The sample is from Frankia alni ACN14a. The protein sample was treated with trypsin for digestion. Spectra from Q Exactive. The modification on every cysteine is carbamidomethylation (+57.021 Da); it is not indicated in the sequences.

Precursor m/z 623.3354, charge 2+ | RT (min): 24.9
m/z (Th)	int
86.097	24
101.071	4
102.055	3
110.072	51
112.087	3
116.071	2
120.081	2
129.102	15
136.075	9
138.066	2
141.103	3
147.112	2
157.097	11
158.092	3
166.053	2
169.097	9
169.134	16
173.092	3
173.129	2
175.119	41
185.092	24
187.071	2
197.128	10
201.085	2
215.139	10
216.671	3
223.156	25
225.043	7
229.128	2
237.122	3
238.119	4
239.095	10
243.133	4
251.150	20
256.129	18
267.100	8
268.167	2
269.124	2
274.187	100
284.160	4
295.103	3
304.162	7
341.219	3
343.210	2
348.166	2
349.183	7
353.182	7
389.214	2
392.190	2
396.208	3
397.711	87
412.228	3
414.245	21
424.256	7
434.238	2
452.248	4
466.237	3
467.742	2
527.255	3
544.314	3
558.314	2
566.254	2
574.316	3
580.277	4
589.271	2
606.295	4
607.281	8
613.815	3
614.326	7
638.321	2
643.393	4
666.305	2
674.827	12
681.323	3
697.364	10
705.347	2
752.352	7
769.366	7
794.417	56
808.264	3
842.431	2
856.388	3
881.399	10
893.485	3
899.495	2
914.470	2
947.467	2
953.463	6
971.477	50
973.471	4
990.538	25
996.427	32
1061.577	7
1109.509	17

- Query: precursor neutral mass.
  Take the m/z, subtract 1.00728, multiply what remains by 2, and you get 1244.656 Da.

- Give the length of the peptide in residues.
  13 residues in total.

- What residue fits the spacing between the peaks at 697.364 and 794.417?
  It works out to 97.053, which fits proline (P) (residue mass 97.053).

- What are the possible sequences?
  SPAPVPPADAPAR
Conf.: 0.99
Alternative assignments: none

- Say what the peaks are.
  175.119: y1 | 343.210: y3 | 414.245: y4 | 697.364: y7 | 349.183: y7 2+ | 794.417: y8 | 397.711: y8 2+ | 893.485: y9 | 990.538: y10 | 1061.577: y11 | 185.092: b2 | 256.129: b3 | 353.182: b4 | 452.248: b5 | 158.092: y1-NH3 | 229.128: y2-NH3 | 238.119: b3-H2O | 434.238: b5-H2O | 157.097: a2 | 424.256: a5 | 614.326: prec-H2O 2+ | 268.167: APV internal | 112.087: immonium R-NH3
Apparently also in the isolation window: HLDEAFTEER (2+), giving 251.150: b2 | 304.162: y2 | 566.254: b5 | 681.323: y5 | 752.352: y6 | 881.399: y7 | 996.427: y8 | 1109.509: y9